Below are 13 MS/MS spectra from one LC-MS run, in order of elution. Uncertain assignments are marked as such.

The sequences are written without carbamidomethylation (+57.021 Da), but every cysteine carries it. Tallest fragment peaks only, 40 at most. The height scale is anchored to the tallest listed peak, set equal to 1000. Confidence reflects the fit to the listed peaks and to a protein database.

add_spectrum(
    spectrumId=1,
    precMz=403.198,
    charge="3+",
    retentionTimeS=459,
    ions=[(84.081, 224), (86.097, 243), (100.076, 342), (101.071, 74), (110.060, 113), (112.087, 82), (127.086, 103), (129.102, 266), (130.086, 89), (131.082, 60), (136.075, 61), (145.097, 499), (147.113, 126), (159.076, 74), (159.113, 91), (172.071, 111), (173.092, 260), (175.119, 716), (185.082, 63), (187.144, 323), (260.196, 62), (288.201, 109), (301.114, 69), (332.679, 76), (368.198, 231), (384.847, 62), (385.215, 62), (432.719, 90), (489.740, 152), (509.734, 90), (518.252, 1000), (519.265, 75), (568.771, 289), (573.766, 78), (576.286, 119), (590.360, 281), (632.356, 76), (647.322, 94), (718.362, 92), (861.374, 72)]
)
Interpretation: ATGNEAAFRDR, probability 0.99
Chemical formula: C49H78N18O18
Protein match: Hyaluronan/mRNA-binding protein domain-containing protein (ASPBRDRAFT_51804, A0A1L9UWQ5)
Matched peaks: 112.087: imm(R-NH3) | 131.082: int. TG-CO | 145.097: a2 | 159.076: int. TG | 172.071: int. GN | 173.092: b2 | 175.119: y1 | 301.114: int. GNE | 332.679: y5++ | 368.198: y6++ | 432.719: y7++ | 489.740: y8++ | 509.734: y9-NH3++ | 518.252: y9++ | 568.771: y10++ | 576.286: y4-NH3 | 647.322: y5-NH3 | 718.362: y6-NH3

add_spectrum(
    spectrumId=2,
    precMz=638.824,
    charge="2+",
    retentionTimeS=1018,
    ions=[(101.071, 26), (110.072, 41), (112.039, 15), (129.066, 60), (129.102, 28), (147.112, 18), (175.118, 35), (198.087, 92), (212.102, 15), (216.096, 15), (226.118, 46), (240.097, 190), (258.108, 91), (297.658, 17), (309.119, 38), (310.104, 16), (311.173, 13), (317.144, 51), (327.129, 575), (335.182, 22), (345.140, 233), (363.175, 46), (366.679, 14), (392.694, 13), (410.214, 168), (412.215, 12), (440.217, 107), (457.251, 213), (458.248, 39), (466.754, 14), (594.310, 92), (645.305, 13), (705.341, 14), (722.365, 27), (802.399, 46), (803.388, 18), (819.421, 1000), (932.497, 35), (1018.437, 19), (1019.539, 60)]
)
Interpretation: [+42.0106]-SQSIPQHPGQR, probability 0.99
Chemical formula: C53H85N19O18
Protein match: aldehyde dehydrogenase (NAD(+)) (ASPBRDRAFT_33923, A0A1L9U790)
Matched peaks: 101.071: imm(Q) | 110.072: imm(H) | 175.118: y1 | 198.087: int. QS-H2O | 216.096: int. QS | 226.118: int. PQ | 240.097: b2-H2O | 258.108: b2 | 297.658: y5++ | 317.144: a3 | 327.129: b3-H2O | 345.140: b3 | 363.175: int. PQH | 410.214: y7++ | 440.217: b4-H2O | 457.251: y4 | 458.248: y8-NH3++ | 466.754: y8++ | 594.310: y5 | 645.305: int. PQHPGQ | 705.341: y6-NH3 | 722.365: y6 | 819.421: y7 | 932.497: y8 | 1019.539: y9

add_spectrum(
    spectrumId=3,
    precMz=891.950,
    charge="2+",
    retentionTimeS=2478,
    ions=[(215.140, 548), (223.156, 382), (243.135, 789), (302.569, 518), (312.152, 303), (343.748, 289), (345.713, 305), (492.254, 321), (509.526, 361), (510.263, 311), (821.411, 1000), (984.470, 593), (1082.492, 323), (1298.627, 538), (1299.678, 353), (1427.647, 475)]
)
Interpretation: ELIESVQYPVDHPEK, probability 0.90
Chemical formula: C80H123N19O27
Protein match: Cell division control protein 48 (ASPBRDRAFT_59151, A0A1L9U660)
Matched peaks: 215.140: a2 | 243.135: b2 | 312.152: int. PVD | 492.254: y4-H2O | 510.263: y4 | 821.411: y7 | 984.470: y8 | 1298.627: y11

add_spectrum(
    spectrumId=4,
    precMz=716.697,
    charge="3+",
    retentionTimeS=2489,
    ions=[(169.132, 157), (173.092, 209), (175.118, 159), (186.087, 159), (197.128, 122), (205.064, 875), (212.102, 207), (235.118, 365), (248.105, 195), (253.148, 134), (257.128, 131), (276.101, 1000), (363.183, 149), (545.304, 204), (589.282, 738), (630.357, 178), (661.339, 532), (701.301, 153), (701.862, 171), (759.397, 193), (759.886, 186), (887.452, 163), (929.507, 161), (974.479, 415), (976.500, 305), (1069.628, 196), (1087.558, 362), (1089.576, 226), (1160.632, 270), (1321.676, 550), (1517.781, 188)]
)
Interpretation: M[+15.9949]GAVNAAPVPHLSNALPESEK, probability 0.90
Chemical formula: C92H150N26O31S
Protein match: Pyruvate decarboxylase (ASPBRDRAFT_116396, A0A1L9UWP5)
Matched peaks: 169.132: int. PV-CO | 173.092: y3-H2O++ | 186.087: int. NA | 197.128: int. PV | 205.064: b2 | 212.102: b3-CH4SO | 235.118: int. PH | 248.105: a3 | 276.101: b3 | 363.183: y3 | 589.282: y5 | 661.339: y12++ | 701.862: y13-H2O++ | 759.397: y14++ | 887.452: y8 | 974.479: y9 | 1087.558: y10 | 1321.676: y12 | 1517.781: y14

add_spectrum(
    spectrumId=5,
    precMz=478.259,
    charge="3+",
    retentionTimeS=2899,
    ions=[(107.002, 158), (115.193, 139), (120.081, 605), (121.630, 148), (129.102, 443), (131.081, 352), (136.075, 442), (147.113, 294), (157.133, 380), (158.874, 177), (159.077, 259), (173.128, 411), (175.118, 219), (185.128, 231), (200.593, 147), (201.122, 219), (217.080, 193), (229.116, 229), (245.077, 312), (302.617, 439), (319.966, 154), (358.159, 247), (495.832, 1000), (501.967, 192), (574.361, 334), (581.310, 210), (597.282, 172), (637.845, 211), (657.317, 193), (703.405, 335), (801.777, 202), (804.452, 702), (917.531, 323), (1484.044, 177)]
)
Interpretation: ASLDELTESIARK, probability 0.99
Chemical formula: C60H105N17O23
Protein match: Uncharacterized protein (ASPBRDRAFT_129606, A0A1L9UDM2)
Matched peaks: 129.102: y1-H2O | 131.081: a2 | 147.113: y1 | 159.077: b2 | 358.159: int. LDE | 574.361: y5 | 581.310: y10++ | 637.845: y11++ | 703.405: y6 | 804.452: y7 | 917.531: y8

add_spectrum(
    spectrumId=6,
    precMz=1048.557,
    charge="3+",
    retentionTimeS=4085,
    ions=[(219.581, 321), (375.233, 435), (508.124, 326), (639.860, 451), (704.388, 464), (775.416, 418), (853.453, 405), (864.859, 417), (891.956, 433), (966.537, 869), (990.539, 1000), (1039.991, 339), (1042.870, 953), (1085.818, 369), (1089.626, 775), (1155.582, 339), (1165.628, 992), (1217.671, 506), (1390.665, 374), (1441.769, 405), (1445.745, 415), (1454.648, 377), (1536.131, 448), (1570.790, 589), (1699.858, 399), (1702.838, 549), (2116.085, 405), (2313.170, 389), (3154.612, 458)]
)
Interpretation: RVAYSLYLAQLYEQNNQVSKAETVLSR, probability 0.90
Chemical formula: C139H223N39O44
Protein match: Nephrocystin 3-like N-terminal domain-containing protein (ASPBRDRAFT_162737, A0A1L9U5M6)
Matched peaks: 375.233: y3 | 639.860: b11++ | 704.388: y6 | 775.416: y7 | 853.453: b7 | 966.537: b8 | 990.539: y9 | 1042.870: precursor-NH3+++ | 1089.626: y10 | 1165.628: b10 | 1217.671: y11 | 1441.769: b12 | 1445.745: y13 | 1570.790: b13 | 1702.838: y15

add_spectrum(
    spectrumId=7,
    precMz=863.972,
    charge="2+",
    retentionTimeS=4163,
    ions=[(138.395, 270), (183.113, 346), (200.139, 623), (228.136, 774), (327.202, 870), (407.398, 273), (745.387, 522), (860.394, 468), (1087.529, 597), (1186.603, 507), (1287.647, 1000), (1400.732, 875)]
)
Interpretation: NLVLTVNLDTSPVEGR, probability 0.90
Chemical formula: C74H127N21O26
Protein match: MHD domain-containing protein (ASPBRDRAFT_53717, A0A1L9UPM9)
Matched peaks: 200.139: a2 | 228.136: b2 | 327.202: b3 | 745.387: y7 | 860.394: y8 | 1087.529: y10 | 1186.603: y11 | 1287.647: y12 | 1400.732: y13

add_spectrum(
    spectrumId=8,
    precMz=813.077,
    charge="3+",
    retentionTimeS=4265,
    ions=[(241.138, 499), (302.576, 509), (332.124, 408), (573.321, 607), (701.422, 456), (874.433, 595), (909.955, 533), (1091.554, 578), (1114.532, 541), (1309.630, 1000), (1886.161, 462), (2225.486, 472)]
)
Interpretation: EGYGVIAPDLLGYGDTDKPTDLK, probability 0.60 or something unlisted, probability 0.40
Matched peaks: 332.124: b3-H2O | 573.321: y5 | 701.422: y6 | 874.433: y16++ | 909.955: y17++ | 1309.630: y12

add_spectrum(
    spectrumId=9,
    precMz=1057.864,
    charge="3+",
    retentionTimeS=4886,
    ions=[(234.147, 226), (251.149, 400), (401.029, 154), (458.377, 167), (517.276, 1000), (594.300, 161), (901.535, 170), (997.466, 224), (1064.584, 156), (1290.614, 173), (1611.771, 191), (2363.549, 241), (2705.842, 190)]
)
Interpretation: HLELYGAETYIKDLEAM[+15.9949]NYVVSVPWSK, probability 0.60 or something unlisted, probability 0.40
Matched peaks: 234.147: y2 | 251.149: b2 | 517.276: y4 | 997.466: b17++ | 1064.584: y9 | 1290.614: b11

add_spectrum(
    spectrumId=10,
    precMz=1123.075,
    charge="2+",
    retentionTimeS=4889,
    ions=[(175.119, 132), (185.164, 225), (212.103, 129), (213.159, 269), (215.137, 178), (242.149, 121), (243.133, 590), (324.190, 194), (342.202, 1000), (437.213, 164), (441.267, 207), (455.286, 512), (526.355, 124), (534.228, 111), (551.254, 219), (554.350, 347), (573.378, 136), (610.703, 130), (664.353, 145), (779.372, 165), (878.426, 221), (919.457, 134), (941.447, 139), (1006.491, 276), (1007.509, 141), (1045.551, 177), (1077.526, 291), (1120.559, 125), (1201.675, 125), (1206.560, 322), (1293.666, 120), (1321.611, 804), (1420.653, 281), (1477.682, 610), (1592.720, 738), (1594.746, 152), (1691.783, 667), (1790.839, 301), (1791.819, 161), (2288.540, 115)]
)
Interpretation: ELVLVVDGVDEASCGETALLR, probability 0.99
Chemical formula: C95H161N25O35S
Protein match: Nephrocystin 3-like N-terminal domain-containing protein (ASPBRDRAFT_211648, A0A1L9U3L0)
Matched peaks: 175.119: y1 | 185.164: int. LV-CO | 213.159: int. LV | 215.137: a2 | 243.133: b2 | 324.190: b3-H2O | 342.202: b3 | 455.286: b4 | 526.355: a5 | 554.350: b5 | 573.378: y5 | 919.457: y8 | 1006.491: y9 | 1077.526: y10 | 1206.560: y11 | 1321.611: y12 | 1420.653: y13 | 1477.682: y14 | 1592.720: y15 | 1691.783: y16 | 1790.839: y17

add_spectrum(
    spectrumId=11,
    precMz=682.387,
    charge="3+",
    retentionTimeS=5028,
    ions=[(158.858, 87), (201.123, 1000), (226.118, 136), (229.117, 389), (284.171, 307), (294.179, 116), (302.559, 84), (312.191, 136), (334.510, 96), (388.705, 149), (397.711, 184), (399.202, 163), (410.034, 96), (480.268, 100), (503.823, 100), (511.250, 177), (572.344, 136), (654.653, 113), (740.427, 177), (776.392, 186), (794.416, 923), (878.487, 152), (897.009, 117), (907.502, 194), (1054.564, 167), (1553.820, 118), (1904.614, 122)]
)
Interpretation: DILGPAPTLLFIPGAAVDHK, probability 0.90
Chemical formula: C96H153N23O26
Protein match: Cholesterol oxidase (ASPBRDRAFT_204420, A0A1L9URA2)
Matched peaks: 201.123: a2 | 226.118: int. GPA | 229.117: b2 | 284.171: y2 | 294.179: int. PTL-H2O | 312.191: int. PTL | 388.705: y8-H2O++ | 397.711: y8++ | 399.202: y3 | 511.250: int. PGAAVD | 572.344: int. PTLLF | 794.416: y8 | 878.487: b9 | 907.502: y9 | 1054.564: y10

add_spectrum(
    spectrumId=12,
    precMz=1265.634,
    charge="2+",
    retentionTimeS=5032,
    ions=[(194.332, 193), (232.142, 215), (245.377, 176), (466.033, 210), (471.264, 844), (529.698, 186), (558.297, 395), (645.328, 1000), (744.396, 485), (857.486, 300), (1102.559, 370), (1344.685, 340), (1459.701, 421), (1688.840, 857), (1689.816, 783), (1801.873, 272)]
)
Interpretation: GQLGASNTITQDLENMLVSSPAAGR, probability 0.90
Chemical formula: C104H176N32O39S
Protein match: Nephrocystin 3-like N-terminal domain-containing protein (ASPBRDRAFT_162737, A0A1L9U5M6)
Matched peaks: 232.142: y2 | 471.264: y5 | 558.297: y6 | 645.328: y7 | 744.396: y8 | 857.486: y9 | 1102.559: y11 | 1344.685: y13 | 1459.701: y14 | 1688.840: y16

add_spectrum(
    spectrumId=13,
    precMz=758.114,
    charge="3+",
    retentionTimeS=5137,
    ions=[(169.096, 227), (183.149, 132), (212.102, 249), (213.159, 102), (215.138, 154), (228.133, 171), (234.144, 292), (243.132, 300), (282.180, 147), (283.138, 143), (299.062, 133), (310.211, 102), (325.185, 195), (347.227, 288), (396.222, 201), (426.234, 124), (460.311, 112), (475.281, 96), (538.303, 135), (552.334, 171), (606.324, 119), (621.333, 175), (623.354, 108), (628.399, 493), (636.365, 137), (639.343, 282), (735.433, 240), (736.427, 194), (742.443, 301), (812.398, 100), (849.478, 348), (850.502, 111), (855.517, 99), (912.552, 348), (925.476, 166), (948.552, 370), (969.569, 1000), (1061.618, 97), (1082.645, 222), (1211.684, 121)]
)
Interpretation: AAAPNLTPIVLELGGINPAIISK, probability 0.99
Chemical formula: C104H178N26O30
Protein match: Aldehyde dehydrogenase (ASPBRDRAFT_455429, A0A1L9USB8)
Matched peaks: 169.096: int. AP | 212.102: int. PN | 213.159: int. IV | 215.138: int. LT | 228.133: int. NL | 234.144: y2 | 243.132: int. LE | 282.180: int. PAI | 283.138: int. APN | 310.211: int. PIV | 325.185: int. PNL | 347.227: y3 | 396.222: int. APNL | 426.234: int. PNLT | 460.311: y4 | 538.303: b6 | 552.334: int. PIVLE | 621.333: b7-H2O | 628.399: y6 | 636.365: int. PNLTPI | 639.343: b7 | 742.443: y7 | 849.478: b9 | 855.517: y8 | 912.552: y9 | 948.552: b10 | 969.569: y10 | 1061.618: b11 | 1082.645: y11 | 1211.684: y12

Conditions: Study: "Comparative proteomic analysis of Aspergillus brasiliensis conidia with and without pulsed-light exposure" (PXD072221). The material is from Aspergillus brasiliensis CBS 101740. Proteins briefly migrated in SDS-PAGE, excised as a single band, cysteines alkylated, trypsin digested; label-free LC-MS/MS on a Q Exactive HF. Recorded for this sample: strain: CBS 101740; material: conidia; treatment: untreated control; dose: 0 J/cm2. Protease used: trypsin. Mass spectrometer: Q Exactive HF.